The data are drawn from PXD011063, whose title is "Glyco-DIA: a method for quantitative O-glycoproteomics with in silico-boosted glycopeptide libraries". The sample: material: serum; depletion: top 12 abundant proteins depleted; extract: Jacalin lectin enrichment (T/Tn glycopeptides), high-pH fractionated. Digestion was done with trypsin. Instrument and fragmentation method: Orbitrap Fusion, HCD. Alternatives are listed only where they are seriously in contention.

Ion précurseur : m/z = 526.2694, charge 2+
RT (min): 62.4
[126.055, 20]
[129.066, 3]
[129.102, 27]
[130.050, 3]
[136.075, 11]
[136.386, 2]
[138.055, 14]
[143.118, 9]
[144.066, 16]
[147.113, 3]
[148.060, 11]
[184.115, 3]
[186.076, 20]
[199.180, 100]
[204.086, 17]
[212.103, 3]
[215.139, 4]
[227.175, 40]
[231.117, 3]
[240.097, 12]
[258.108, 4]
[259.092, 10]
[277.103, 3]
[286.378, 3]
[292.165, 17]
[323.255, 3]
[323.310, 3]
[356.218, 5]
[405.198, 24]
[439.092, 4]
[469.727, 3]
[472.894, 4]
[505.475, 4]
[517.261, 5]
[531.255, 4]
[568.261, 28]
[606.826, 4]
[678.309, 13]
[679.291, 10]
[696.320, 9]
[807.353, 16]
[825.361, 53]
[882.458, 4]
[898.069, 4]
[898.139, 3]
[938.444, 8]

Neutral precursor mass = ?
The calculation (m/z − 1.00728) × 2 returns 1050.524 Da.

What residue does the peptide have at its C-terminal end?
It is glutamate (E).

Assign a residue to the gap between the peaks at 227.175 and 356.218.
The spacing comes out at 129.043. That corresponds to glutamate (E), residue mass 129.043.

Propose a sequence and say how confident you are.
LLEQYKEE
Match confidence: secure

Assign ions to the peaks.
a2 at 199.180 | y6 at 825.361 | b2 at 227.175 | y4 at 568.261 | y3 at 405.198 | internal YK at 292.165 | y6-H2O at 807.353 | y5-H2O at 678.309 | internal EQ-H2O at 240.097 | imm. Y at 136.075 | y1 at 148.060 | y5-NH3 at 679.291 | y2-H2O at 259.092 | y5 at 696.320 | y7 at 938.444 | b3 at 356.218 | prec-H2O²⁺ at 517.261 | internal EQ at 258.108 | y7²⁺ at 469.727 | y1-H2O at 130.050 | y2 at 277.103

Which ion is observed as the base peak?
That's a2 at m/z 199.180, in other words the first 2 residues (LL), charge 1+, minus CO.

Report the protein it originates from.
Heterogeneous nuclear ribonucleoprotein U (HNRNPU, Q00839), residues 665 to 672.

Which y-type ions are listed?
y1, y2, y3, y4, y5, y6 and y7.